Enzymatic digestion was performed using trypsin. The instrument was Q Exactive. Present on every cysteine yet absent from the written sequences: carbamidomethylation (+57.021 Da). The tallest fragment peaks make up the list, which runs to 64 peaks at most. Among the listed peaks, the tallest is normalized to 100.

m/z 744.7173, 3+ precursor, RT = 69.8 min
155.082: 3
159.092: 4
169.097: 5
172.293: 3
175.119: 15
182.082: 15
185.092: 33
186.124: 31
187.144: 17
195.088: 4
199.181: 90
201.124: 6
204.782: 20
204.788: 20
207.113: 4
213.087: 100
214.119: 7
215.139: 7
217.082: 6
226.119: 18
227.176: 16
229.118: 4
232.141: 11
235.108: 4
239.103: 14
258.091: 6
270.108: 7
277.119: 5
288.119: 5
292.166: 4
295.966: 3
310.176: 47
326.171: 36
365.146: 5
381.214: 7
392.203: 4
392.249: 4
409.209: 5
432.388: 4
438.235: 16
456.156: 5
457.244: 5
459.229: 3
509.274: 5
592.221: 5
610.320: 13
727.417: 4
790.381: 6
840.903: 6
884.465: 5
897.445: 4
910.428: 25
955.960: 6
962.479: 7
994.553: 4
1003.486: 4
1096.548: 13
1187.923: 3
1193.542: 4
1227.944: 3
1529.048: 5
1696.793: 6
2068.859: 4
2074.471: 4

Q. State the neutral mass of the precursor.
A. From (m/z − 1.00728) × 3 we get 2231.130 Da.

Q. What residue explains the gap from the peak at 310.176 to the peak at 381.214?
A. It works out to 71.038, which fits alanine (A) (residue mass 71.037).

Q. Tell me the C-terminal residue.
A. Lysine, K.

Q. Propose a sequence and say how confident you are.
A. LIPDLTVMRPADGNETAGAYK, 99%

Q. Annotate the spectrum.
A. a2+ at 199.181, b2+ at 227.176, y2-H2O+ at 292.166, y2+ at 310.176, internal IPD at 326.171, y3+ at 381.214, y4+ at 438.235, y5+ at 509.274, y6+ at 610.320, y15++ at 790.381, y16++ at 840.903, y17++ at 897.445, y9+ at 910.428, y19++ at 1003.486, y12+ at 1193.542

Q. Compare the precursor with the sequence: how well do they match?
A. The calculated m/z equals 744.7158; accordingly, the error equals +2.0 ppm.

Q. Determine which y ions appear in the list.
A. y2, y3, y4, y5, y6, y9, y12, y15, y16, y17 and y19.

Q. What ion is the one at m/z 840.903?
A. m/z 840.903 is identified as y16++, representing the last 16 residues (TVMRPADGNETAGAYK), charge 2+.

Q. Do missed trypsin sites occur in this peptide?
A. No missed cleavages.